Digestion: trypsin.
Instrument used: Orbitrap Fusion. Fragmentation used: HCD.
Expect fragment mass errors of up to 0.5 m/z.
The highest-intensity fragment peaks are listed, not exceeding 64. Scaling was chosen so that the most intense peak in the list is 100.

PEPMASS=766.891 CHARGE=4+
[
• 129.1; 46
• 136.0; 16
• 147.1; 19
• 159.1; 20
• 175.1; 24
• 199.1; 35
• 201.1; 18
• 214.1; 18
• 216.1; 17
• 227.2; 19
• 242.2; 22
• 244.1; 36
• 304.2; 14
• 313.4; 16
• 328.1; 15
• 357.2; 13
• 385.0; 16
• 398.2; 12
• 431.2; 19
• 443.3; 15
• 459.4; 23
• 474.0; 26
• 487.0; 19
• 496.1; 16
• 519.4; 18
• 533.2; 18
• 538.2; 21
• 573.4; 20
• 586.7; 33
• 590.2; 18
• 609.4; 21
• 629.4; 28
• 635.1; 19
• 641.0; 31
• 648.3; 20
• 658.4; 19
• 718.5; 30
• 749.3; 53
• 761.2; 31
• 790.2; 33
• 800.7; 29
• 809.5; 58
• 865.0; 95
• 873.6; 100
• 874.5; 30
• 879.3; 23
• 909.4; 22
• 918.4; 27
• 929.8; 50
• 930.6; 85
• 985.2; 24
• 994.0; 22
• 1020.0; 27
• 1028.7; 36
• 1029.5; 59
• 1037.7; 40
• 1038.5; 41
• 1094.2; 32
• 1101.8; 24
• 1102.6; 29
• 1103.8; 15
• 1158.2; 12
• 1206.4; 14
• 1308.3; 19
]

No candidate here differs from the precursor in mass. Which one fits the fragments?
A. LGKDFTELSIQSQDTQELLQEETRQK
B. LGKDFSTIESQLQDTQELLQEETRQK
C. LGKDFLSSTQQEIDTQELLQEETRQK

It's B: LGKDFSTIESQLQDTQELLQEETRQK. Tally of matched b and y ions: 11 for A, 18 for B and 9 for C.

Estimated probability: 99%
Identified fragments: y14(2+) at 873.6, y13(2+) at 809.5, b7 at 749.3, y15(2+) at 929.8, y1-H2O at 129.1, y17(2+) at 1037.7, y6 at 790.2, y7 at 918.4, y18(2+) at 1101.8, y16(2+) at 994.0, b6 at 648.3, y1 at 147.1, y3 at 431.2, y3(2+) at 216.1, b9(2+) at 496.1, b11 at 1206.4